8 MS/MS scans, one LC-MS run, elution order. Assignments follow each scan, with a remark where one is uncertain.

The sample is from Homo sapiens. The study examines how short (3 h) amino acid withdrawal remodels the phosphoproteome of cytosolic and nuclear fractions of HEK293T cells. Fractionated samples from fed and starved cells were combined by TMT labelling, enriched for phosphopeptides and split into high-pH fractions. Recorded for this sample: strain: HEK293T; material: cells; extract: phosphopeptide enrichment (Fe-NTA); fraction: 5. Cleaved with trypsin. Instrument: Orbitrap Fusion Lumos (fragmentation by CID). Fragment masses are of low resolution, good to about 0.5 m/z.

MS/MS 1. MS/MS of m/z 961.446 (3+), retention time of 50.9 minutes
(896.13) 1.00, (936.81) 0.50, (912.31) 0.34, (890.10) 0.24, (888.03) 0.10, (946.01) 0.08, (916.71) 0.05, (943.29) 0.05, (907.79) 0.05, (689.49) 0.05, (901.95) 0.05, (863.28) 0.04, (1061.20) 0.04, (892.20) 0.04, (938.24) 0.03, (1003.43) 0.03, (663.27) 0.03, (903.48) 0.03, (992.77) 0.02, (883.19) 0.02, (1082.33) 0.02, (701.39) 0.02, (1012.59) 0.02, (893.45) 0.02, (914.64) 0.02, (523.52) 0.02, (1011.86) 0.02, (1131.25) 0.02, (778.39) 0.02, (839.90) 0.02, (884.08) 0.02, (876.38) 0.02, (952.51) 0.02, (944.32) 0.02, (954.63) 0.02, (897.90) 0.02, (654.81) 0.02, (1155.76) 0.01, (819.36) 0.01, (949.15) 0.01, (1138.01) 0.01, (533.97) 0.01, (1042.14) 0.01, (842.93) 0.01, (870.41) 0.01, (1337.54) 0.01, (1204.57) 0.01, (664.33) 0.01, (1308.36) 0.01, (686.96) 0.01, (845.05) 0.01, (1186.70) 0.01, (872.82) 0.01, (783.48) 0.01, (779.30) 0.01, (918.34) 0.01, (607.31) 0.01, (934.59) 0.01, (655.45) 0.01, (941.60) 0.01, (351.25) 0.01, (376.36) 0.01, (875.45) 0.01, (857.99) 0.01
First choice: (tmt)-NK(tmt)PGPNIES(ph)GNEDDDAS(ph)FK(tmt) as its M+1 isotope [0.99]
Monoisotopic mass: 2880.3188 Da
Share of listed intensity explained: 27%
Backbone bonds with an ion: 5 of 18
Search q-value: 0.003
Labelled peaks: 663.27 is y4-H3PO4 | 664.33 is y4-H3PO4 isotope | 689.49 is b9-H3PO4 2+ | 701.39 is b2 | 888.03 is b12 2+ | 893.45 is y6-H3PO4 | 916.71 is y14-H3PO4 2+ | 936.81 is b13-H2O 2+ | 946.01 is b13 2+ | 1003.43 is b14 2+ | 1061.20 is b15 2+

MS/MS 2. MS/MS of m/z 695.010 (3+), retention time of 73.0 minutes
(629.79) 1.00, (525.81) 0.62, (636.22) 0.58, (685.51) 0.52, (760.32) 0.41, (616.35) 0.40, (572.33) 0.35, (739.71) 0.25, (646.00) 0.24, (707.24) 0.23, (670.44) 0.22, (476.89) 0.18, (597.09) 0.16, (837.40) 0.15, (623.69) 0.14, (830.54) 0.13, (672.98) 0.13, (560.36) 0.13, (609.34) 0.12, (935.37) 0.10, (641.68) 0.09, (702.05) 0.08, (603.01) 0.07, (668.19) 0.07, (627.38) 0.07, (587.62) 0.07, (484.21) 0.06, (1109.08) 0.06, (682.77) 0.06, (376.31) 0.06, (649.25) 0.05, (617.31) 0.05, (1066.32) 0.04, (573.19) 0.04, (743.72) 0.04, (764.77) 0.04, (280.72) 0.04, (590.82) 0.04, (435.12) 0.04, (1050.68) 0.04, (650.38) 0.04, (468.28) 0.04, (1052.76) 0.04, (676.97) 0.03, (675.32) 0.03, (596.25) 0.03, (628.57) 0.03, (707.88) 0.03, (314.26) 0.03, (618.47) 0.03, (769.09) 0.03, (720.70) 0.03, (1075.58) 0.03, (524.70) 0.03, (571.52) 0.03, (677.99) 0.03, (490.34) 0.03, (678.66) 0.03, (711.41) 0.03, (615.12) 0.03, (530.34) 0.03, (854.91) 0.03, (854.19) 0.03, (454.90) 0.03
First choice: (tmt)-FIGS(ph)PRT(ph)PVS(ph)PVK(tmt) [0.98]
Monoisotopic mass: 2082.0123 Da
Share of listed intensity explained: 37%
Backbone bonds with an ion: 7 of 12
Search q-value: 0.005
Labelled peaks: 376.31 is y1 | 435.12 is b6-H3PO4 2+ | 468.28 is y6 2+ | 484.21 is b6 2+ | 490.34 is b2 | 525.81 is b7-H3PO4 2+ | 572.33 is y3 | 573.19 is y3 isotope | 616.35 is b4-H3PO4 | 617.31 is b4-H3PO4 isotope | 623.69 is b9-H3PO4 2+ or b8 2+ | 672.98 is b9 2+ | 685.51 is y9 2+ | 707.24 is b10-H3PO4 2+ | 837.40 is y6-H3PO4 | 935.37 is y6

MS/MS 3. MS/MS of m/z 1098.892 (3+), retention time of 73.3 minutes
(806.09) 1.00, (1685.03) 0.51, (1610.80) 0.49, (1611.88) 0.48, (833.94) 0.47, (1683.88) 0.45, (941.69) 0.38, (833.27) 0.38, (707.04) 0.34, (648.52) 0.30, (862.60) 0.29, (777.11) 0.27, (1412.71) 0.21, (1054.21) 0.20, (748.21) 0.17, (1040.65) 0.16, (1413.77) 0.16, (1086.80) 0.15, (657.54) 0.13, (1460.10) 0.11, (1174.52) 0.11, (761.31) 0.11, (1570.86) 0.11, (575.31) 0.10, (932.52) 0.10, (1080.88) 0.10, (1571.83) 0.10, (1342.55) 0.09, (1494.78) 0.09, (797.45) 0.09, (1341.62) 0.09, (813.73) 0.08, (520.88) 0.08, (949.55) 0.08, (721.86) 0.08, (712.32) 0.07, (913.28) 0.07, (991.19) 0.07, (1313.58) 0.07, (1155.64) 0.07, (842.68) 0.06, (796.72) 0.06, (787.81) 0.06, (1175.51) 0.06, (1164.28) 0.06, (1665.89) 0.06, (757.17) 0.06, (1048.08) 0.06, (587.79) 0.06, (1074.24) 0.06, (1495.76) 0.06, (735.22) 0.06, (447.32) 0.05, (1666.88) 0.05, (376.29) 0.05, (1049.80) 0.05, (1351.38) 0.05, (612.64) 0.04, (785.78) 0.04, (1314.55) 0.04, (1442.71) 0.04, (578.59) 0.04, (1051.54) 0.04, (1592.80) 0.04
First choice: (tmt)-QEGPATQVDSAVGTLPATS(ph)PQSTSVQAK(tmt) as its M+1 isotope [0.95]
Monoisotopic mass: 3292.6594 Da
Share of listed intensity explained: 76%
Backbone bonds with an ion: 16 of 27
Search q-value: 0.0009
Labelled peaks: 376.29 is y1 | 447.32 is y2 | 520.88 is b8 2+ | 575.31 is y3 | 587.79 is y9 2+ | 657.54 is b11 2+ or y4-NH3 | 707.04 is b12 2+ | 712.32 is b5 | 721.86 is y11 2+ | 761.31 is y5 | 777.11 is b14-H2O 2+ | 806.09 is y13 2+ | 813.73 is y14-H3PO4 2+ or b6 | 833.27 is b15-H2O 2+ | 842.68 is b15 2+ | 862.60 is y6 or y14 2+ | 913.28 is y15 2+ | 932.52 is y7-NH3 or y16-H2O 2+ | 941.69 is y16 2+ | 949.55 is y7 | 991.19 is y17 2+ | 1040.65 is b8 | 1051.54 is b19-H2O 2+ | 1155.64 is b9 | 1164.28 is b21-H2O 2+ | 1174.52 is y9 | 1175.51 is y9 isotope | 1313.58 is b11 | 1314.55 is b11 isotope | 1341.62 is y10 | 1351.38 is b25-H2O 2+ | 1412.71 is b12 | 1413.77 is b12 isotope | 1442.71 is y11 | 1460.10 is b27 2+ or y27-H2O 2+ | 1570.86 is b14 | 1571.83 is b14 isotope | 1592.80 is y13-H2O | 1610.80 is y13 | 1611.88 is y13 isotope | 1665.89 is b15-H2O | 1683.88 is b15 | 1685.03 is b15 isotope

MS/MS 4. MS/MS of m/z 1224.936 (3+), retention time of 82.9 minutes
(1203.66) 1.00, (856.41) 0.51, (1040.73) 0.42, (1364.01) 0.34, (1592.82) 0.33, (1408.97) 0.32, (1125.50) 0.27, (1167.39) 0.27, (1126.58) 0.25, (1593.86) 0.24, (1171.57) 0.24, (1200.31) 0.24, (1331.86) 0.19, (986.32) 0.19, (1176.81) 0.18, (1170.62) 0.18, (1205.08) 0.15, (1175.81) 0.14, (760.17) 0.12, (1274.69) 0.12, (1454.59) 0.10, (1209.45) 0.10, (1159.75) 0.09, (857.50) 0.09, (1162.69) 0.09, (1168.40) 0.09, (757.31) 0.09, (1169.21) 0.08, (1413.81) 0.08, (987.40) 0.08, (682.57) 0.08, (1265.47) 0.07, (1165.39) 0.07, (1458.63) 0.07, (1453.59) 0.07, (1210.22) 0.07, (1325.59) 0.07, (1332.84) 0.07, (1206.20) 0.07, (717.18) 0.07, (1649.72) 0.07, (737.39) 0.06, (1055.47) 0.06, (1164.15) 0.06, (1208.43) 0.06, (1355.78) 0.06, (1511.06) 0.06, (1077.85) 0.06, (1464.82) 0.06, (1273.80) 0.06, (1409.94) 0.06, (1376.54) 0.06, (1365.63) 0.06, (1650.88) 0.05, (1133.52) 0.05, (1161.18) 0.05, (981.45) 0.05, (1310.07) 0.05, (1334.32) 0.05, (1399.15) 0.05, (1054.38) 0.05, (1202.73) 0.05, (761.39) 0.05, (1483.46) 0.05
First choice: (tmt)-TPETVVPTAPELQPSTSTDQPVT(ph)PEPTSQATR as its M+1 isotope [0.80]
Labelled peaks: 757.31 is b5 | 760.17 is y7 | 856.41 is b6 | 857.50 is b6 isotope | 986.32 is y9 | 987.40 is y9 isotope | 1040.73 is y19 2+ | 1054.38 is b8 | 1055.47 is y20-H3PO4 2+ | 1125.50 is b9 | 1126.58 is b9 isotope | 1161.18 is y21 2+ | 1167.39 is y10 | 1168.40 is y10 isotope | 1176.81 is y22-H3PO4 2+ | 1203.66 is b21 2+ | 1408.97 is y26 2+ | 1464.82 is b12 | 1592.82 is b13 | 1593.86 is b13 isotope | 1649.72 is b30-H3PO4 2+

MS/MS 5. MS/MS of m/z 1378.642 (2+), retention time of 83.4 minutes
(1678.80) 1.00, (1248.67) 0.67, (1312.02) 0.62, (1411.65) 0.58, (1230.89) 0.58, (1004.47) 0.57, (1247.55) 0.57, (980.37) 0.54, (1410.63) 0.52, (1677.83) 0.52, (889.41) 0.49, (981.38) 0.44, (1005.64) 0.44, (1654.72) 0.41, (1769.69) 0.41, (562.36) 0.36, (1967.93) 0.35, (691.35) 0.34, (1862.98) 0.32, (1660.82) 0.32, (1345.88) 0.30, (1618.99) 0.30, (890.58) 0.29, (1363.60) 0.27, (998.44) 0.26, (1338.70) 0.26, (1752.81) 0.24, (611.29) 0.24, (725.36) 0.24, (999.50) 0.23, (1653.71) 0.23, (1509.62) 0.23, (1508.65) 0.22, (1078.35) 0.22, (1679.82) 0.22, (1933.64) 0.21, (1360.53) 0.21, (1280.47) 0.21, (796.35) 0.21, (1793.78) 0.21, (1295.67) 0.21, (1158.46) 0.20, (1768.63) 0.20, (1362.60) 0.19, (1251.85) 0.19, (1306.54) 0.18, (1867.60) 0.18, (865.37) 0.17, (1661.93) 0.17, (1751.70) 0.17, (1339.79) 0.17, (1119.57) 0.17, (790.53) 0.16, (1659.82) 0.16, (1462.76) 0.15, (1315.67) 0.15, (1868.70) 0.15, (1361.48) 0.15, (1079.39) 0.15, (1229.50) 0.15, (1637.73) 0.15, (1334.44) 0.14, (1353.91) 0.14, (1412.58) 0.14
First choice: (tmt)-LMHNAS(ph)DSEVDQ(deam)DDVVEWK(tmt) [0.55] / (tmt)-LMHNASDS(ph)EVDQDDVVEWK(tmt) as its M+1 isotope [0.20] / (tmt)-LMHNAS(ph)DSEVDQDDVVEWK(tmt) as its M+1 isotope [0.15]
Labelled peaks (first sequence): 562.36 is y2 | 611.29 is b3 | 691.35 is y3 | 725.36 is b4 | 790.53 is y4 | 796.35 is b5 | 865.37 is b6-H3PO4 | 889.41 is y5 | 890.58 is y5 isotope | 980.37 is b7-H3PO4 | 1004.47 is y6 | 1005.64 is y6 isotope | 1078.35 is b7 | 1079.39 is b7 isotope | 1119.57 is y7 | 1158.46 is y18-H3PO4 2+ | 1248.67 is y8 | 1295.67 is b10-H3PO4 | 1363.60 is y9 | 1410.63 is b11-H3PO4 | 1462.76 is y10 | 1508.65 is b11 | 1509.62 is b11 isotope | 1637.73 is b12 | 1654.72 is b13-H3PO4 | 1678.80 is y12 | 1679.82 is y12 isotope | 1752.81 is b13 | 1769.69 is b14-H3PO4 | 1793.78 is y13 | 1862.98 is y14-H3PO4 | 1867.60 is b14 | 1967.93 is b16-H3PO4

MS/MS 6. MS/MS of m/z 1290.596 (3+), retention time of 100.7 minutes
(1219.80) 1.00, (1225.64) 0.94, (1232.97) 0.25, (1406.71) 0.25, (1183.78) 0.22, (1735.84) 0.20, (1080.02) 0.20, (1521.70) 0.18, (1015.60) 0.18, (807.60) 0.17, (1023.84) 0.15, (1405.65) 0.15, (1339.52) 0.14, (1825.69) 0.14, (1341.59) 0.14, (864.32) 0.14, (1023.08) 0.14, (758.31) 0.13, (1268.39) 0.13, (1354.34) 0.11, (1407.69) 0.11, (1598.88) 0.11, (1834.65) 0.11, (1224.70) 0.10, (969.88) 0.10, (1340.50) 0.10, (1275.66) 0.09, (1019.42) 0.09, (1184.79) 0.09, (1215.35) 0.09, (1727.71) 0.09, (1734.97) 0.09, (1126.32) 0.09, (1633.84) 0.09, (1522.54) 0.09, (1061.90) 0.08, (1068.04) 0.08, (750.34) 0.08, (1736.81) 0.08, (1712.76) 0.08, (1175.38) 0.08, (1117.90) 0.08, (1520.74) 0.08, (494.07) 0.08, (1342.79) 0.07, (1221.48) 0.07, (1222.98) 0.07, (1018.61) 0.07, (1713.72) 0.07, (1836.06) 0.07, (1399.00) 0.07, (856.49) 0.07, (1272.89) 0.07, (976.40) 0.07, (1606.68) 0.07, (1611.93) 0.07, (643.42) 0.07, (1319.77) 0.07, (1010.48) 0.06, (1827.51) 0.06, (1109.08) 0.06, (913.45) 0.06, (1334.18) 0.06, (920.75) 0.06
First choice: (tmt)-Q(deam)SK(tmt)S(ph)DS(ph)DDDDLPNVTLDSVNETGSTALSIAR [0.85]
Monoisotopic mass: 3868.7546 Da
Share of listed intensity explained: 36%
Backbone bonds with an ion: 8 of 30
Labelled peaks: 494.07 is b5-H3PO4 2+ | 750.34 is b9-H3PO4 2+ | 864.32 is b11-H3PO4 2+ | 969.88 is b13-H3PO4 2+ | 976.40 is y10 | 1023.08 is y20 2+ | 1080.02 is y21 2+ | 1175.38 is b16 2+ | 1219.80 is y12 | 1232.97 is b17 2+ | 1334.18 is b20-H3PO4 2+ | 1339.52 is a7 | 1399.00 is b21-H3PO4 2+ | 1405.65 is y14 | 1520.74 is y15 | 1633.84 is y16 | 1727.71 is b11-H3PO4 | 1734.97 is y17 | 1825.69 is b11

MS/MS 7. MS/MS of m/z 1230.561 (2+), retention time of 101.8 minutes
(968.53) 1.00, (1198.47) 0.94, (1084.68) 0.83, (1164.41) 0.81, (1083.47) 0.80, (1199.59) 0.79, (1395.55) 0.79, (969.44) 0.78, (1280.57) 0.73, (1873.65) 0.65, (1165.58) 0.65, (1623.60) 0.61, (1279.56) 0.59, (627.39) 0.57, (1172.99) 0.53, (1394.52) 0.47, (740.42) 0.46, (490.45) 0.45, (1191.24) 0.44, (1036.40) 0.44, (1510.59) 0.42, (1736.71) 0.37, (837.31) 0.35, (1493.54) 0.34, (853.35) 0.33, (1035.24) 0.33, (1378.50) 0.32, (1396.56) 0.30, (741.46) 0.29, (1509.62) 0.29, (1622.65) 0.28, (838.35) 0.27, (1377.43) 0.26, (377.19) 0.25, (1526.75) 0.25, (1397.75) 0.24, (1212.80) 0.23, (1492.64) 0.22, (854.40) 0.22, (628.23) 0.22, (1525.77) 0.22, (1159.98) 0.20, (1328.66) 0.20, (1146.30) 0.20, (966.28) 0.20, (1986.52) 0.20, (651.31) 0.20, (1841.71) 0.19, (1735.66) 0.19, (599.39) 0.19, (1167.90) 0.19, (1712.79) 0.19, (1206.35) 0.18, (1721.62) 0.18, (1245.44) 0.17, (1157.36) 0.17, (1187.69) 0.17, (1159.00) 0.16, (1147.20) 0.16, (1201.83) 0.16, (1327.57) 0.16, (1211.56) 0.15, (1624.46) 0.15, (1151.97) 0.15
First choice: (tmt)-FIHLLDDDES(ph)EGEEFTVR [0.98]
Monoisotopic mass: 2459.1097 Da
Share of listed intensity explained: 55%
Backbone bonds with an ion: 11 of 17
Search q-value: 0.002
Labelled peaks: 377.19 is b1 | 599.39 is a3 | 627.39 is b3 | 628.23 is b3 isotope | 651.31 is y5 | 740.42 is b4 | 837.31 is y7 | 853.35 is b5 | 854.40 is b5 isotope | 966.28 is y8 | 968.53 is b6 | 969.44 is b6 isotope | 1035.24 is y9-H3PO4 | 1083.47 is b7 | 1164.41 is y10-H3PO4 | 1165.58 is y10-H3PO4 isotope | 1198.47 is b8 | 1199.59 is b8 isotope | 1245.44 is y10-NH3 | 1279.56 is y11-H3PO4 | 1327.57 is b9 | 1377.43 is y11 | 1394.52 is y12-H3PO4 | 1492.64 is y12 | 1509.62 is y13-H3PO4 | 1525.77 is b11-H3PO4 | 1526.75 is b11-H3PO4 isotope | 1622.65 is y14-H3PO4 | 1623.60 is b11 | 1624.46 is b11 isotope | 1735.66 is y15-H3PO4

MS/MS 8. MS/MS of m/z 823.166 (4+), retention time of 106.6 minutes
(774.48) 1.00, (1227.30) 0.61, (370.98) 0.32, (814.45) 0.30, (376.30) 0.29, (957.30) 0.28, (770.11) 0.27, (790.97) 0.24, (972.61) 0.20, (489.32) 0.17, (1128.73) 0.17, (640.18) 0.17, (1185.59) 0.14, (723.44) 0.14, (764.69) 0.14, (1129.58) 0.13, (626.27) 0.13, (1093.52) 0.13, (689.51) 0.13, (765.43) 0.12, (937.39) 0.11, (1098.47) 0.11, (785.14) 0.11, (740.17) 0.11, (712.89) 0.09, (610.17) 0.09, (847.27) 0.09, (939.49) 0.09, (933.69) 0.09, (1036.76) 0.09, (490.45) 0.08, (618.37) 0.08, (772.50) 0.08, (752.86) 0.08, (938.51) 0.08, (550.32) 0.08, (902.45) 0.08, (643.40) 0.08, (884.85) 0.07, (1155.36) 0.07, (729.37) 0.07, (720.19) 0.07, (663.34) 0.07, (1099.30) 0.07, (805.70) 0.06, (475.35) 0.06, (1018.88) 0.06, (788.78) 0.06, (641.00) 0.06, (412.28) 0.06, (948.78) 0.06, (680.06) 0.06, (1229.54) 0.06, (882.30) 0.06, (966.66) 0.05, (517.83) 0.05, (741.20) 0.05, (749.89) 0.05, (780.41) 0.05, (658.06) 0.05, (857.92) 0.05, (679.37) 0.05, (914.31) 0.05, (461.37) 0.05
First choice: (tmt)-HIELGVTGGGS(ph)PEN(deam)GDGALLAIT(ph)PPAVK(tmt) [0.75] / (tmt)-HIELGVTGGGS(ph)PENGDGALLAIT(ph)PPAVK(tmt) as its M+1 isotope [0.15]
A deamidated peptide is hard to tell from a heavier isotope of the unmodified one.
Labelled peaks (first sequence): 370.98 is y5 2+ | 376.30 is y1 | 412.28 is y6-H3PO4 2+ | 461.37 is y6 2+ | 475.35 is y2 | 517.83 is y7 2+ | 610.17 is b11-H3PO4 2+ or y9 2+ | 626.27 is y4-NH3 | 643.40 is y4 | 723.44 is b13-H3PO4 2+ or y5-NH3 | 740.17 is y5 | 741.20 is y5 isotope | 772.50 is b13 2+ | 1036.76 is b19 2+ or b8 | 1093.52 is b9 | 1128.73 is b21 2+